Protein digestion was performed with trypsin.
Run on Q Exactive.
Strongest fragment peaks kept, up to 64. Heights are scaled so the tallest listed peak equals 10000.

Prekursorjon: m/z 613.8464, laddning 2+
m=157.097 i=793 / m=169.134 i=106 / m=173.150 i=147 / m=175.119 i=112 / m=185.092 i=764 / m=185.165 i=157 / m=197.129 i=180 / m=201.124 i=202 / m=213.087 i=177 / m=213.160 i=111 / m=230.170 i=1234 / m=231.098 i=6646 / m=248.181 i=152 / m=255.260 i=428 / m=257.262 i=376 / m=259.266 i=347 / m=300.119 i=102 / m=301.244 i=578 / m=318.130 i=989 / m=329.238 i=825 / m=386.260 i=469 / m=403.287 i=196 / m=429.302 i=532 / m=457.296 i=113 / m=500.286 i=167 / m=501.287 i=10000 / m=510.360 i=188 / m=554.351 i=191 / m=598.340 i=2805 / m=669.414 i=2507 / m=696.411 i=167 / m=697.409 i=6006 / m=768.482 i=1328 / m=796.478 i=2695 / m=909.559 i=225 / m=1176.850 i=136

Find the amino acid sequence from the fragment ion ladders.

The 2+ precursor at m/z 613.8464 corresponds to a neutral mass of 1225.678 Da.

b ions in order from the N-terminus, measured from a proton (1.007):
b1 329.238: +328.231 = V with the terminal +229.16
b2 386.260: +57.022 = G
b3 501.287: +115.027 = D
b4 598.340: +97.053 = P
b5 697.409: +99.069 = V
b6 796.478: +99.069 = V
b7 909.559: +113.081 = L/I
Delta (MH+ - H2O - last b): 299.12 = residues left unassigned

So far the sequence reads [+229.1629]-VGDPVVL[gap 299.12], with masses in place of the unread parts. Leu and Ile weigh the same, so both are written L.

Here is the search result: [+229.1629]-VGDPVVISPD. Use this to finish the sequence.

299.12 = SPD (calculated 299.112)
Total: 1225.676 Da calculated, 1225.678 Da from the precursor.

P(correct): 0.99
Peak assignments: 501.287 -> b3; 231.098 -> y2; 697.409 -> b5; 598.340 -> b4; 796.478 -> b6; 669.414 -> a5; 768.482 -> a6; 230.170 -> tag ion; 318.130 -> y3; 329.238 -> b1; 157.097 -> int. SP-CO; 185.092 -> int. SP; 301.244 -> a1; 386.260 -> b2; 909.559 -> b7; 201.124 -> int. IS; 197.129 -> int. PV; 213.087 -> y2-H2O; 185.165 -> int. VI-CO; 213.160 -> int. VI; 169.134 -> int. PV-CO; 300.119 -> y3-H2O